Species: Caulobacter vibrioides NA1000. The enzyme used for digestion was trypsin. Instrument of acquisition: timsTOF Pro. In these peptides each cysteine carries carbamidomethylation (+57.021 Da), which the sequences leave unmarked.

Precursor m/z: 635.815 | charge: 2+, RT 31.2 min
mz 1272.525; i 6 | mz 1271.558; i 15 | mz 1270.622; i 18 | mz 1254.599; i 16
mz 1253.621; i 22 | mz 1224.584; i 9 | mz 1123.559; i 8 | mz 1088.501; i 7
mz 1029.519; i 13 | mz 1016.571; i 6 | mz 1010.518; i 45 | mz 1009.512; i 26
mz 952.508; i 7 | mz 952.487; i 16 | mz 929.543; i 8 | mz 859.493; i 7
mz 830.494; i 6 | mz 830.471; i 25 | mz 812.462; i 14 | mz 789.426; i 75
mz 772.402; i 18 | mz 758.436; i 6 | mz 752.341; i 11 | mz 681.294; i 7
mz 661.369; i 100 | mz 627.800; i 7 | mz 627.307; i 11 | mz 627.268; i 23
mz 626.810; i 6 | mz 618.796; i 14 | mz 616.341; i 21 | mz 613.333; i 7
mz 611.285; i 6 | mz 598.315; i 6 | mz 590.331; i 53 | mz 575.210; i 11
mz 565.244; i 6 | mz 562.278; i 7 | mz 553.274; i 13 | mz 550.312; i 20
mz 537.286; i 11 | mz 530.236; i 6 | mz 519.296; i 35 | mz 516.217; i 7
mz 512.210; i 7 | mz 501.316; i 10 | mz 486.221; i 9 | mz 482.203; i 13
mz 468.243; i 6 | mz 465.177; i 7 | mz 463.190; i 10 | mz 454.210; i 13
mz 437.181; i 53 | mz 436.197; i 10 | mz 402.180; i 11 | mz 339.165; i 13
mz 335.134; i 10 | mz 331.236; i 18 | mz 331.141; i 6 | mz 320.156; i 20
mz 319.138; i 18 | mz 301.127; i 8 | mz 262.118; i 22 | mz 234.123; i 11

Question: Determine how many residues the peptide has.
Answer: It has 12 residues.

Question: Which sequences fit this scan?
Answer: FNGYQAAGMAIK - near certain, 99%

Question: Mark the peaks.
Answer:
661.369: y7
789.426: y8
590.331: y6
519.296: y5
1009.512: y10
262.118: b2
772.402: y8-NH3
319.138: b3
331.236: y3
1270.622: precursor
952.487: y9
454.210: a4
482.203: b4
752.341: b7
234.123: a2
627.307: precursor-NH3^2+
463.190: int NGYQ
335.134: int NGY
1123.559: y11
301.127: b3-H2O
562.278: y11^2+
465.177: b4-NH3
681.294: b6
468.243: y9-NH3^2+
626.810: precursor-H2O^2+
331.141: int AAGM